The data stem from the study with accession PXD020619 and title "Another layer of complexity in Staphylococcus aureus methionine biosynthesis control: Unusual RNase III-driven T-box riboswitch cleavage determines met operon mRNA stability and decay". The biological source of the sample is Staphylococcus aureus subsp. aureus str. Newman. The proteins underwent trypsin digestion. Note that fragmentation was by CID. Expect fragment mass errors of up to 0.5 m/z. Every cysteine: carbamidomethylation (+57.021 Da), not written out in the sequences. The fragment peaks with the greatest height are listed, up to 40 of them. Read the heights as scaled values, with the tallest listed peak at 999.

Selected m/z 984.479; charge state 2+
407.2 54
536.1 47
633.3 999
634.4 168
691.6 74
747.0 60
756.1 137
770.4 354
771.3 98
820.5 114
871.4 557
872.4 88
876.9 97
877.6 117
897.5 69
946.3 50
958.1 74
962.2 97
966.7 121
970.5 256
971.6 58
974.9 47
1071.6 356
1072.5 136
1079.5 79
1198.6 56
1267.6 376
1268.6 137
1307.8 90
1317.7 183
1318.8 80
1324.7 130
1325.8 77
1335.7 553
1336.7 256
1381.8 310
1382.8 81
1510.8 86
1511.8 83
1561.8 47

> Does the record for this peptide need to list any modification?
No, nothing to report.

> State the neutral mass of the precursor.
That works out to 1966.943 Da: (m/z − 1.00728) × 2.

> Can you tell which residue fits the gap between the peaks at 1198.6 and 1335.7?
Between the peaks lies a gap of 137.1, matching histidine (H), for which the residue mass is 137.1.

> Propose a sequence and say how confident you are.
SQIEEGGPVTVTHPEMTR, probability 0.99

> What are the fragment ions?
y3 407.2, y5 633.3, y6 770.4, y7 871.4, y8 970.5, y9 1071.6, y11 1267.6, y12 1324.7, y13 1381.8, y13++ 691.6, y14 1510.8, y14++ 756.1, y15++ 820.5, y16++ 876.9, b9 897.5, b12 1198.6, b13 1335.7, b15 1561.8, y14-H2O++ 747.0, b11-H2O 1079.5, b13-H2O 1317.7, y5 isotope 634.4, y6 isotope 771.3, y7 isotope 872.4, y8 isotope 971.6, y9 isotope 1072.5, y11 isotope 1268.6, b13-H2O isotope 1318.8, y12 isotope 1325.8, b13 isotope 1336.7, y13 isotope 1382.8, y14 isotope 1511.8

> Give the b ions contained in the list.
b9, b12, b13 and b15.